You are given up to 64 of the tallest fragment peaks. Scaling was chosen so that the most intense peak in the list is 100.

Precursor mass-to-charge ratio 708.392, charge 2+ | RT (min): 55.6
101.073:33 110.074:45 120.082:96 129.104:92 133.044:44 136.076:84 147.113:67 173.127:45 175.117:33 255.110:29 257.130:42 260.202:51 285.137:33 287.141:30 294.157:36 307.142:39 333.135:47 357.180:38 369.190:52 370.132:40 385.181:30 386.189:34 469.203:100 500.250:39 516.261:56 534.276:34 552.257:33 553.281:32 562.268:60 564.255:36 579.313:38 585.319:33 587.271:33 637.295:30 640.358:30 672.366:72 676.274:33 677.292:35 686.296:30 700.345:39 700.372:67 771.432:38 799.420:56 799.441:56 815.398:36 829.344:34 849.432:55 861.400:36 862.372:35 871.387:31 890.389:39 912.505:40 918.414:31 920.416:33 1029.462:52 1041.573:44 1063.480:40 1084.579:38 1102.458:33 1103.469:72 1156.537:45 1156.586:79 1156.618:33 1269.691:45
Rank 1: DRDISLVIEDLK
Confidence in the match: almost certain, 99%
Modifications: none; Chemical formula: C61H106N16O22; Monoisotopic mass: 1414.7668 Da; Share of listed intensity explained: 26%; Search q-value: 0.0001; Measured neutral mass: 1414.769 Da; Order not shown by the fragments: D1-I4
Labelled peaks: {"129.104": "y1-H2O", "1156.586": "b10", "672.366": "a6", "700.372": "b6", "147.113": "y1", "799.420": "b7", "260.202": "y2", "1269.691": "b11", "1041.573": "b9", "912.505": "b8", "370.132": "b3-NH3", "500.250": "b4", "587.271": "b5", "255.110": "b2-NH3"}

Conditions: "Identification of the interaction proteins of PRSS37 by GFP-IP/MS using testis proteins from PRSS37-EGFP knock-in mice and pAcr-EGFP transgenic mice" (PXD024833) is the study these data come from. Species: Mus musculus. Sample conditions: material: testis; genotype: PRSS37-EGFP knock-in heterozygous; extract: anti-GFP immunoprecipitation. Proteins were subjected to digestion with trypsin. Instrument: TripleTOF 5600.